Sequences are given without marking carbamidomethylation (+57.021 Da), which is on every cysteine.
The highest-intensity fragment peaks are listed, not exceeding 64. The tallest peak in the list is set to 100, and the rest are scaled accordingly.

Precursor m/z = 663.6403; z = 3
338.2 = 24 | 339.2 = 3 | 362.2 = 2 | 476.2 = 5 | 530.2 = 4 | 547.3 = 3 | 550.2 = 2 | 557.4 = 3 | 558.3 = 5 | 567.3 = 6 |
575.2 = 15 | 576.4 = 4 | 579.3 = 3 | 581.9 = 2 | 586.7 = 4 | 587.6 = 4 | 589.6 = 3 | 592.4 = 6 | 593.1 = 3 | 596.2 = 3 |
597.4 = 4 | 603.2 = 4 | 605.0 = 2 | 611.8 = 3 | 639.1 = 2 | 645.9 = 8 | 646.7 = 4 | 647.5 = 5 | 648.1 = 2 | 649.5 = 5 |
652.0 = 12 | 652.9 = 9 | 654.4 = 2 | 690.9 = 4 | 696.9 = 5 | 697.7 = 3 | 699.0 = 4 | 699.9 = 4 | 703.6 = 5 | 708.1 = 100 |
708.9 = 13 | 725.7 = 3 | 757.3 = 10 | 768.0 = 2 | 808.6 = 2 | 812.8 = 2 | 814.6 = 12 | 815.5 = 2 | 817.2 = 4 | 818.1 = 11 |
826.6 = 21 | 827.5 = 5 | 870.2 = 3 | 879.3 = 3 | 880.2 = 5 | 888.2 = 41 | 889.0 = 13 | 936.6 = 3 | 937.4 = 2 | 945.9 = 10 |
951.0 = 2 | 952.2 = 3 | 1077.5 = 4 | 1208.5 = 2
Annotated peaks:
338.2,y2
567.3,y4
708.1,y12++
757.3,y13++
814.6,y14++
888.2,y15++
945.9,y16++
362.2,b3
476.2,b4
575.2,b5
1208.5,b11
826.6,b15++
550.2,y4-NH3
576.4,b5 isotope
Putative peptide: VDFNVPLDDGNITNDYR with a sodium ion in place of a proton (+21.982 Da); the site is not settled
Probability correct: 0.90
Competing matches: -
Precursor neutral mass: 1987.899 Da

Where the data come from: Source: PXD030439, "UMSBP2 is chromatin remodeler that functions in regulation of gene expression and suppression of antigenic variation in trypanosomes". Sample organism: Trypanosoma brucei. The sample: material: cell lysate; treatment: affinity pull-down with TbUMSBP2 bait; extract: high-salt eluate, SDS-PAGE gel band, tryptic digest. Proteins were proteolysed with trypsin. Instrument and fragmentation method: LTQ Orbitrap, CID. The fragment scans are low resolution (about ±0.5 m/z).